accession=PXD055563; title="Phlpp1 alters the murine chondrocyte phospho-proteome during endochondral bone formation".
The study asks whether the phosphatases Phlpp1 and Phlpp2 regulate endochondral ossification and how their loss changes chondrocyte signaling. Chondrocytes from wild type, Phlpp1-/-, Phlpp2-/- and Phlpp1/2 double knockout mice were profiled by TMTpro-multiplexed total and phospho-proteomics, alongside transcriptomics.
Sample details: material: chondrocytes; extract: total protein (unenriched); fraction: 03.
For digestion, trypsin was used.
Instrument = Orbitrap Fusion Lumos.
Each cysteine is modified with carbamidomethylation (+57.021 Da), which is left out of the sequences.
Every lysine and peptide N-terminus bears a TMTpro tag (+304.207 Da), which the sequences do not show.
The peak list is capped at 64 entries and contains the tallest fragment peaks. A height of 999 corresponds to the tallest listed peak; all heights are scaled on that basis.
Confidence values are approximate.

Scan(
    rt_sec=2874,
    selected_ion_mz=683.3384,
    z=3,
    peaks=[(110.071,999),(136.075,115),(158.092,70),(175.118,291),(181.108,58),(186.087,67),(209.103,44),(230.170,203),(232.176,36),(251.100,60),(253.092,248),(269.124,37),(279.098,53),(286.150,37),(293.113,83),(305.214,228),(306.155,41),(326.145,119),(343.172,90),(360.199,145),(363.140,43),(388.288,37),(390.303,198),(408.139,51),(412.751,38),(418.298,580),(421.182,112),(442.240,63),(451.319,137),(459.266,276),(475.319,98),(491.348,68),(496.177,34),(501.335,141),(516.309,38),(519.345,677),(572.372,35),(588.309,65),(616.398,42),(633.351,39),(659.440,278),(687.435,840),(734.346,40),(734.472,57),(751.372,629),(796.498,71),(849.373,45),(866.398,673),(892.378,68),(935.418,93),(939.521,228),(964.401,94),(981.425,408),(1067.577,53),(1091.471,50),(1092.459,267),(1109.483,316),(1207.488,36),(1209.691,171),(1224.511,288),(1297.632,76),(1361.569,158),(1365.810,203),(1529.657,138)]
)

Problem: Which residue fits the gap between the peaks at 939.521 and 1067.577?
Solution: That is a gap of 128.056, so it matches glutamine (Q) (residue mass 128.059).

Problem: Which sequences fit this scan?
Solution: ITPAHDQN(deam)DYEVGQR, confident, 99%

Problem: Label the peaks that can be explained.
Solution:
immonium H 110.07
immonium Y 136.08
y1-NH3 158.09
y1 175.12
internal AH-CO 181.11
internal GQ 186.09
internal AH 209.10
internal DY-CO 251.10
internal HD 253.09
internal DY 279.10
y2-NH3 286.15
internal YE 293.11
whole tag 305.21
internal PAH 306.16
y3-NH3 343.17
y3 360.20
a1 390.30
internal DYE 408.14
b5++ 412.75
b1 418.30
internal PAHD 421.18
y4-NH3 442.24
y4 459.27
a2 491.35
internal HDQN(deam) 496.18
b2-H2O 501.34
b2 519.35
y5 588.31
b3 616.40
a4 659.44
b4 687.44
y6-NH3 734.35
y6 751.37
y7-NH3 849.37
y7 866.40
b6 939.52
y8-NH3 964.40
y8 981.43
b7 1067.58
y9-H2O 1091.47
y9-NH3 1092.46
y9 1109.48
y10-NH3 1207.49
y10 1224.51
b9 1297.63
y11 1361.57
y13 1529.66

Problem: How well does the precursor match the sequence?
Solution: Calc. m/z 683.3383, error +0.1 ppm.